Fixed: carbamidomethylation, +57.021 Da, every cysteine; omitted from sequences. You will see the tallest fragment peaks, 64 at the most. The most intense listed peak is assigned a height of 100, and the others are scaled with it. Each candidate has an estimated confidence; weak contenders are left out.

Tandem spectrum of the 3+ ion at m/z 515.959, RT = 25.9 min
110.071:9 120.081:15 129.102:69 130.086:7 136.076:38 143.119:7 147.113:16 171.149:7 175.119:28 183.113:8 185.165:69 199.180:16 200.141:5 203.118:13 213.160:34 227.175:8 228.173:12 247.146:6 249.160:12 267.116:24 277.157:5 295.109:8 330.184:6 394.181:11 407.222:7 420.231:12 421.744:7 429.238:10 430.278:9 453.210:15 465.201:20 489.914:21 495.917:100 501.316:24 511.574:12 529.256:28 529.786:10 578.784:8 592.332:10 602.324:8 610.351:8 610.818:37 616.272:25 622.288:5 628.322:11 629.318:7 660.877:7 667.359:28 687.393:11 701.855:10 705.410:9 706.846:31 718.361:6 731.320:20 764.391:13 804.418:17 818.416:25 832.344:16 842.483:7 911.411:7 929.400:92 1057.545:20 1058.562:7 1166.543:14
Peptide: VIIYGSAHLGTTSVK
P(correct): 0.99
Molecular formula: C70H116N18O21
Calculated monoisotopic mass: 1544.8562 Da
Share of listed intensity explained: 33%
Cleavages seen: 7 of 14
From protein: C2 domain-containing protein (LOC118314561, A0A8D3CW24)
Species: Scophthalmus maximus
Measured neutral mass: 1544.855 Da
Order not fixed by the main ion series: V1-I2, G5-A7, G10-V14
Peak identities: 110.07 -> imm(H); 129.10 -> y1-H2O; 130.09 -> y1-NH3; 136.08 -> imm(Y); 147.11 -> y1; 185.17 -> a2; 213.16 -> b2; 228.17 -> y2-H2O; 421.74 -> y8++; 592.33 -> y6; 610.82 -> y12++; 667.36 -> y13++; 687.39 -> y7-H2O; 705.41 -> y7; 842.48 -> y8; 1057.55 -> y11

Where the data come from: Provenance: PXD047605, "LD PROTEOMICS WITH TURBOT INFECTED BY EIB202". Sampled organism(s): Scophthalmus maximus. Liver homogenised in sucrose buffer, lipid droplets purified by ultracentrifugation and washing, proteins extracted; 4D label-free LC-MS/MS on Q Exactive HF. Recorded for this sample: material: liver lipid droplets; time: 48 hours post-injection; treatment: PBS injection (control). Peptides were generated by digestion with trypsin. Mass spectrometer Q Exactive HF, fragmentation HCD.